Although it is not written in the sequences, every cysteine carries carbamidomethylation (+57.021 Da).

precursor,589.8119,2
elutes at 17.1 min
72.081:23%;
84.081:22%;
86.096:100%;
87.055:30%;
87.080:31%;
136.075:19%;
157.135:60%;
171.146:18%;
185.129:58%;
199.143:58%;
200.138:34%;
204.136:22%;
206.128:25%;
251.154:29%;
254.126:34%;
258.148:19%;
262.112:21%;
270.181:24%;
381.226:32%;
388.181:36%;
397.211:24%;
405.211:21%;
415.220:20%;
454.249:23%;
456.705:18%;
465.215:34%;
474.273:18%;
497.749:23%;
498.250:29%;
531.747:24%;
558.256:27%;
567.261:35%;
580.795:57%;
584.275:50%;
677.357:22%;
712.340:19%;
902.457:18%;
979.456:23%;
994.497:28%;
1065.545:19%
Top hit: LATEIHFYGK - high
Modifications: none; Formula: C56H83N13O15; Bond coverage: 4 of 9; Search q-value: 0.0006; Protein match: Sugar phosphate phosphatase (ARMT1, F6UY34); Organism: Equus caballus; Neutral mass: 1177.609 Da
Fragment ions: imm. K-NH3 = 84.081 | imm. L/I = 86.096 | imm. Y = 136.075 | a2 = 157.135 | b2 = 185.129 | y2 = 204.136 | b4-H2O = 397.211 | b4 = 415.220 | y8++ = 497.749 | y8 = 994.497 | y9 = 1065.545

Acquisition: Biological source: Equus caballus. Sample details: material: spermatozoa; method: reversed-phase UHPLC, positive ESI, Q-TOF, auto MS/MS, label-free. Proteins were proteolysed with trypsin. Method used for fragmentation: CID.